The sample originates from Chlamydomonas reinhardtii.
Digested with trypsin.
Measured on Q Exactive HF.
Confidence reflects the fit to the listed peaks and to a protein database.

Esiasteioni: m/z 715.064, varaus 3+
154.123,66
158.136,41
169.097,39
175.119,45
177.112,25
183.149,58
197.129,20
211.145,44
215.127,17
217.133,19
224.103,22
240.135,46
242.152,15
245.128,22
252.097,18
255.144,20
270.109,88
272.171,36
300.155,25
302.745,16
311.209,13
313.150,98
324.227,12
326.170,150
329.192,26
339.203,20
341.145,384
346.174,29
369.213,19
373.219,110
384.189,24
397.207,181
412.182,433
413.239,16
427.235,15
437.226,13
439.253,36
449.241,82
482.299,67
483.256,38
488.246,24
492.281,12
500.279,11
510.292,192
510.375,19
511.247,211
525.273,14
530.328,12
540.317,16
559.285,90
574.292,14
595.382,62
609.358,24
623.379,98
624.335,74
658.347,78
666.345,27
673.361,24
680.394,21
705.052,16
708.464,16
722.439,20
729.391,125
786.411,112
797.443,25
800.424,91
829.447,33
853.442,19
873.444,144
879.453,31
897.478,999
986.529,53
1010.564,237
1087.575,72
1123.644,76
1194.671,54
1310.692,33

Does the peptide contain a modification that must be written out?
Yes. The peptide carries the following: cyclisation to pyroglutamate on the N-terminus.

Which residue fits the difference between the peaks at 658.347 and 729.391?
The distance between the peaks is 71.044, which fits the residue mass of alanine (A), 71.037.

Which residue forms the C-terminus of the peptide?
Arginine, i.e. R.

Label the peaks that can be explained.
y(1) (175.119), y(2) (272.171), y(3) (373.219), y(4) (488.246), y(5) (559.285), y(6) (658.347), y(7) (729.391), y(8) (800.424), y(9) (897.478), y(9)++ (449.241), y(10) (1010.564), y(11) (1123.644), y(12) (1194.671), b(3) (270.109), b(4) (341.145), b(5) (412.182), b(6) (511.247), b(7) (624.335), y(2)-NH3 (255.144), b(3)-H2O (252.097), a(4) (313.150), a(5) (384.189), a(6) (483.256), int(PA) (169.097), int(LP-CO) (183.149), int(LP) (211.145), int(PAA) (240.135), int(LDA) (300.155), int(LPL) (324.227), int(PLD) (326.170), int(PAAV) (339.203), int(PLDA) (397.207), int(LDAI) (413.239), int(LPLD) (439.253), int(PLDAI) (510.292), int(PLDAIL) (623.379)

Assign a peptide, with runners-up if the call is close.
(-17.03)-QSAAAVLPLDAILPAAVADTPR [99%]

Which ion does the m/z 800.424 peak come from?
The peak at m/z 800.424 is assigned to y(8), which represents the last 8 residues (AAVADTPR), charge 1+.